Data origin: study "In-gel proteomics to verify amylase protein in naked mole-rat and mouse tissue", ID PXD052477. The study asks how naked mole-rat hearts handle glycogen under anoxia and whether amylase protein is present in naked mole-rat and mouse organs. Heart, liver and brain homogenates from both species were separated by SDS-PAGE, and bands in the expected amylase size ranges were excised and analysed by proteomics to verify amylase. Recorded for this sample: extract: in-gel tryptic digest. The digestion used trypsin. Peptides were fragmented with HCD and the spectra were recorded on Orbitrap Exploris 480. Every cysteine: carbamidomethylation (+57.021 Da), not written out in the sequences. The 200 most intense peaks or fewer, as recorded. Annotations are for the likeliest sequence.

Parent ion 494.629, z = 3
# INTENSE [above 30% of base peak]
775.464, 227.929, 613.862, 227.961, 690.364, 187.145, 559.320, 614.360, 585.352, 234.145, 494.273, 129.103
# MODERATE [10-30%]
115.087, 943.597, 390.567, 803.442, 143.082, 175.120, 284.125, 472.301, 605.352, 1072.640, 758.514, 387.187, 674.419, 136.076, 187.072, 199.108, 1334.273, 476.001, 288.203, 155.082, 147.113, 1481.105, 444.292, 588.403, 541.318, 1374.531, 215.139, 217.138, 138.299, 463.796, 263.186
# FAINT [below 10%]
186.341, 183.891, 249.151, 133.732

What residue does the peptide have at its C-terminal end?
K, lysine.

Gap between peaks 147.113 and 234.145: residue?
The gap amounts to 87.032; the matching residue is serine (S) at residue mass 87.032.

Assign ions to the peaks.
115.09 = a(2) | 129.10 = y(1)-H2O | 143.08 = b(2) | 147.11 = y(1) | 234.15 = y(2) | 284.13 = int(GPE) | 472.30 = y(9)(2+) | 559.32 = b(12)-H2O(2+) | 585.35 = y(11)(2+) | 588.40 = y(5) | 605.35 = y(12)-NH3(2+) | 613.86 = y(12)(2+) | 614.36 = y(12)(2+)+i | 758.51 = y(7) | 943.60 = y(9) | 1072.64 = y(10)

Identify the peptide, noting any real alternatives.
AALGPEGQGIKIISK
Estimated confidence: secure

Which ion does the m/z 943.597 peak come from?
m/z 943.597 corresponds to y(9), i.e. the last 9 residues (GQGIKIISK), charge 1+.

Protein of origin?
Pyruvate kinase (Pklr, A0AAX6SAD4, Heterocephalus glaber), residues 372 to 386; it is shared, with other genes numbering 1.

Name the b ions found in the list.
b2.